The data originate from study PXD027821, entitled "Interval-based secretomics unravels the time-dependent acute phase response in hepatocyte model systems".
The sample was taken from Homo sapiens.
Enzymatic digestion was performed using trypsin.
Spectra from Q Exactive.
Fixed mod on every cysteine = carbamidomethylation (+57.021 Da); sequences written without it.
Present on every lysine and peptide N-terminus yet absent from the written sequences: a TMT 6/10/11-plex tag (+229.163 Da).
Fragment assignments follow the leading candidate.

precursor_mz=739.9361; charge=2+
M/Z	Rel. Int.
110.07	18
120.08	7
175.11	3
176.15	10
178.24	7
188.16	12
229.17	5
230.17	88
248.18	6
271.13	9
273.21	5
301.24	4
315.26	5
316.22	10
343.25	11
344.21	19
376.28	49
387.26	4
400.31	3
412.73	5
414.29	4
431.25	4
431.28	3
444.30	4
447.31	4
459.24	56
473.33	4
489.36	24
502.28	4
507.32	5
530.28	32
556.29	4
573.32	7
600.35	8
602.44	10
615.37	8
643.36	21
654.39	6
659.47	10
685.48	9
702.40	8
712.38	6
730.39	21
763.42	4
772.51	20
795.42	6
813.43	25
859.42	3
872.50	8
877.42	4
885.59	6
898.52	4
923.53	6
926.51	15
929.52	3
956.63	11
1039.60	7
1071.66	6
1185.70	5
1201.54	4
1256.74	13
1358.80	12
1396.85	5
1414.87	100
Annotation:
  376.28 y1
  489.36 y2
  602.44 y3
  344.21 b1
  459.24 b2
  530.28 b3
  643.36 b4
  730.39 b5
  877.42 b6
  685.48 y4-CH4SO
  772.51 y5-CH4SO
  885.59 y6-CH4SO
  956.63 y7-CH4SO
  1071.66 y8-CH4SO
  712.38 b5-H2O
  813.43 b6-CH4SO
  859.42 b6-H2O
  926.51 b7-CH4SO
  1039.60 b8-CH4SO
  316.22 a1
  431.25 a2
  502.28 a3
  615.37 a4
  702.40 a5
  230.17 tag ion
Best candidate: NDALSM(+15.99)IIK
Posterior probability: 0.99
Close rivals: n/a
PTMs: oxidation on M6
Theoretical neutral mass: 1477.8580 Da
Error: -0.2 ppm
Cleavages seen: 8 of 8
Measured neutral mass: 1477.858 Da